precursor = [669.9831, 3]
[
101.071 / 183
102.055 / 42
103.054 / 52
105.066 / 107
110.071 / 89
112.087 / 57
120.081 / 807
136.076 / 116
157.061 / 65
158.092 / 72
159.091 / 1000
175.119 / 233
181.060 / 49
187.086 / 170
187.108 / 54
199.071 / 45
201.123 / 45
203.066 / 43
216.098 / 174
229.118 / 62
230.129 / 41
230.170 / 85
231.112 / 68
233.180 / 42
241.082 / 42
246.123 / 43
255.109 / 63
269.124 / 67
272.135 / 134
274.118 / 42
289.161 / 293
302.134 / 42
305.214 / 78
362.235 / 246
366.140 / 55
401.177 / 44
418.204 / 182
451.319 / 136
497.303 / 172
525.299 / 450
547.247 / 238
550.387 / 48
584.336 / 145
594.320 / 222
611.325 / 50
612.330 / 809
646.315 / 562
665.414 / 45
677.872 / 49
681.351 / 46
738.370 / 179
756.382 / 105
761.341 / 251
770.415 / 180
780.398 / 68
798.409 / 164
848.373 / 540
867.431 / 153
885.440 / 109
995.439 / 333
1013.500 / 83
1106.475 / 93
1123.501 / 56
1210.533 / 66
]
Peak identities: {"y1 +R": 175.119, "y2 +N": 289.161, "y3 +E": 418.204, "y4 +E": 547.247, "y5 +V": 646.315, "y6 +D": 761.341, "y7 +S": 848.373, "y8 +F": 995.439, "y9 +Q": 1123.501, "y10 +S": 1210.533, "b1 +[TMTpro]-G": 362.235, "b2 +Y": 525.299, "b3 +S": 612.330, "b4 +W": 798.409, "b5 +S": 885.440, "b6 +Q": 1013.500, "y1-NH3": 158.092, "y2-NH3": 272.135, "y3-NH3": 401.177, "y9-NH3": 1106.475, "b3-H2O": 594.320, "b4-H2O": 780.398, "b5-H2O": 867.431, "a2": 497.303, "a3": 584.336, "a4": 770.415, "int. VE-CO": 201.123, "int. SD": 203.066, "int. SQ": 216.098, "int. VE": 229.118, "int. SW-CO": 246.123, "int. SW": 274.118, "int. SDV": 302.134, "Q immonium": 101.071, "E immonium": 102.055, "R-NH3 immonium": 112.087, "F immonium": 120.081, "Y immonium": 136.076, "W immonium": 159.091, "cleaved tag": 305.214}
Plausible peptides:
* [TMTpro]-GYSWSQFSDVEENR	very strong, 99%
Modifications: a TMTpro tag on the N-terminus
Elemental formula: C82[13C]7H127N21[15N]2O30
Calculated mass: 2006.9295 Da
Error: -1.0 ppm
Bond coverage: 13 of 13
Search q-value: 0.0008
Protein: Bcl-2-like protein 1 (BCL2L1, Q07817)
Residues whose order the peaks leave open: none

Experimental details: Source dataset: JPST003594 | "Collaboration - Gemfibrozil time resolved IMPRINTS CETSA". This one is from Homo sapiens. Recorded for this sample: strain: PC3; fraction: 7. The proteins were cleaved with trypsin. Instrument used: Q Exactive. Fragmentation used: HCD.